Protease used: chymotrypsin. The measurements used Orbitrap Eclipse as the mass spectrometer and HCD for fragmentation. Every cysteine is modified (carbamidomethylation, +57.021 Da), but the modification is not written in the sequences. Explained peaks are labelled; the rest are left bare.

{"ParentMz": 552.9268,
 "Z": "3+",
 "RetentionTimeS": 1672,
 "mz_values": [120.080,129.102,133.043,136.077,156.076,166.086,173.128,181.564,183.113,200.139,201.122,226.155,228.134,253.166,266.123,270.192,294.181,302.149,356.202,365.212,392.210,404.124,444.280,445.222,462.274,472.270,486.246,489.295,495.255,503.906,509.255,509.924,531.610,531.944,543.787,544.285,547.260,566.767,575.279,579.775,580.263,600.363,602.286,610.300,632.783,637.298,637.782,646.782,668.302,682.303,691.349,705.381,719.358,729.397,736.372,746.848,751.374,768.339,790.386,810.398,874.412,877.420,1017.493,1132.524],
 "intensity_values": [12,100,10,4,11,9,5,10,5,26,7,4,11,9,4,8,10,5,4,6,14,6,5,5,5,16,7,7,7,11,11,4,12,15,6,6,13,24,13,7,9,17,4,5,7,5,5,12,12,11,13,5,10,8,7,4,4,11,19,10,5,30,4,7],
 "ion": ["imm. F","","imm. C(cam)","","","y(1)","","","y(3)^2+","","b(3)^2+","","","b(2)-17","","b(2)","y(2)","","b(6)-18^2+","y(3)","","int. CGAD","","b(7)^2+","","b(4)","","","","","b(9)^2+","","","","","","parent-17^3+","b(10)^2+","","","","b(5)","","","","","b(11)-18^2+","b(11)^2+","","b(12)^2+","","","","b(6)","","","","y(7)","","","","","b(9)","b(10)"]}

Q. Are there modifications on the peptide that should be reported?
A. The answer is no.

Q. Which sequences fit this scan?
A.
- IRMAKECGADCAKF (0.99)